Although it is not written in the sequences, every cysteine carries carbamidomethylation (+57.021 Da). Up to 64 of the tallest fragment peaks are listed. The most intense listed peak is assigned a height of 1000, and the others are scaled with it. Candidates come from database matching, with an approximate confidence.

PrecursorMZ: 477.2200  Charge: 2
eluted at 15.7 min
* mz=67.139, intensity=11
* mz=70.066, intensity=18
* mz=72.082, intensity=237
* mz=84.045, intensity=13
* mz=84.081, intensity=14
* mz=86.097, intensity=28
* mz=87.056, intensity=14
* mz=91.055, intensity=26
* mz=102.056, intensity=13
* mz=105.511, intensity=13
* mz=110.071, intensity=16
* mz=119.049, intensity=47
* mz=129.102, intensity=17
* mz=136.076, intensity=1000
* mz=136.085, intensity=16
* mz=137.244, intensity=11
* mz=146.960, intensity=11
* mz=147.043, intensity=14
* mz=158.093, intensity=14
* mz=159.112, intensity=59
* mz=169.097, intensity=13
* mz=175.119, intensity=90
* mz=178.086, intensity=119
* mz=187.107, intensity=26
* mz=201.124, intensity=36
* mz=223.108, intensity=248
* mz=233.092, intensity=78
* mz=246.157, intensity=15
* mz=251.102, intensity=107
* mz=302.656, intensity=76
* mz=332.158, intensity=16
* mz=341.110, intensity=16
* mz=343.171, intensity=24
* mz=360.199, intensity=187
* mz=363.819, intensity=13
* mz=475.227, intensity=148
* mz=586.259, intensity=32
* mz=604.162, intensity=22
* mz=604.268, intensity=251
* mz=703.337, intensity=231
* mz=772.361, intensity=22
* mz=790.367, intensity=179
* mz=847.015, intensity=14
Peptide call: YSVEDNAR
Probability: 99%
Chemical formula: C39H60N12O16
Error: +0.4 ppm
Bonds covered: 7 of 7
Labelled peaks:
72.08  V immonium
84.05  E-H2O immonium
87.06  N immonium
102.06  E immonium
136.08  Y immonium
158.09  y1-NH3
159.11  internal SV-CO
169.10  internal SV-H2O
175.12  y1
187.11  internal SV
223.11  a2
233.09  b2-H2O
246.16  y2
251.10  b2
332.16  b3-H2O
343.17  y3-NH3
360.20  y3
475.23  y4
586.26  y5-H2O
604.27  y5
703.34  y6
772.36  y7-H2O
790.37  y7

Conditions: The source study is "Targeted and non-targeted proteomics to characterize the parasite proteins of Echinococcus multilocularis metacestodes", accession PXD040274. The sample was obtained from Echinococcus multilocularis. Sample details: material: metacestode vesicle tissue; method: nanoLC C18, Q Exactive, data-dependent label-free. Digestion enzyme: trypsin. Fragmentation was carried out by HCD.